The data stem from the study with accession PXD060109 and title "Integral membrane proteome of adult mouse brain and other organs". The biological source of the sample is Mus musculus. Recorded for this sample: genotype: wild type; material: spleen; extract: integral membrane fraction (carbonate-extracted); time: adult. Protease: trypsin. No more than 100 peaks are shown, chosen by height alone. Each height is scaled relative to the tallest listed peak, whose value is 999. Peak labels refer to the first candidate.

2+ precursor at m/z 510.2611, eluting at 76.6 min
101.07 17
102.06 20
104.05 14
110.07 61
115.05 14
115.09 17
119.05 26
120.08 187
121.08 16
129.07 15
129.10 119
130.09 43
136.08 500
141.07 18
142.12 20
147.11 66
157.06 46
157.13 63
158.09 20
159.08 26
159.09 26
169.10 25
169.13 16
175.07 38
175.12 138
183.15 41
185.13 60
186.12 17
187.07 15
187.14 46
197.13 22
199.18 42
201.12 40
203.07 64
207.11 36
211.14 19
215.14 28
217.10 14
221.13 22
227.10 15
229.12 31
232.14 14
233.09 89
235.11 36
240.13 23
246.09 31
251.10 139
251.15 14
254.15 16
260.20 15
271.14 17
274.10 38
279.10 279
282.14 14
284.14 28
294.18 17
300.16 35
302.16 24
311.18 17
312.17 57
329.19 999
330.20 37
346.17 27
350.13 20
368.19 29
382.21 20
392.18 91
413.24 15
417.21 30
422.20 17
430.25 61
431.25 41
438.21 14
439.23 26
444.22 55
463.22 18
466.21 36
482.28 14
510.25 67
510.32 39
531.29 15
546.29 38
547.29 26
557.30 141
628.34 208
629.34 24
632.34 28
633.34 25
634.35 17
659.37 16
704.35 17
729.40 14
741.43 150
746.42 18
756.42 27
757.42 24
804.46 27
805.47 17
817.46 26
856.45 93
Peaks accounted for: 175.12 [y1] | 232.14 [y2] | 329.19 [y3] | 444.22 [y4] | 557.30 [y5] | 628.34 [y6] | 741.43 [y7] | 856.45 [y8] | 279.10 [b2] | 392.18 [b3] | 463.22 [b4] | 158.09 [y1-NH3] | 312.17 [y3-NH3] | 251.10 [a2] | 157.13 [internal LA-CO] | 185.13 [internal LA] | 201.12 [internal DL-CO] | 229.12 [internal DL] | 300.16 [internal DLA] | 413.24 [internal DLAL] | 136.08 [Imm-Y] | 330.20 [y3 isotope] | 629.34 [y6 isotope]
Plausible peptides: {"YDLALDPGR": 0.99}
Theoretical neutral mass: 1018.5084 Da | Mass error: -0.7 ppm | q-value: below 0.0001 | Measured neutral mass: 1018.508 Da | Order taken from the database: none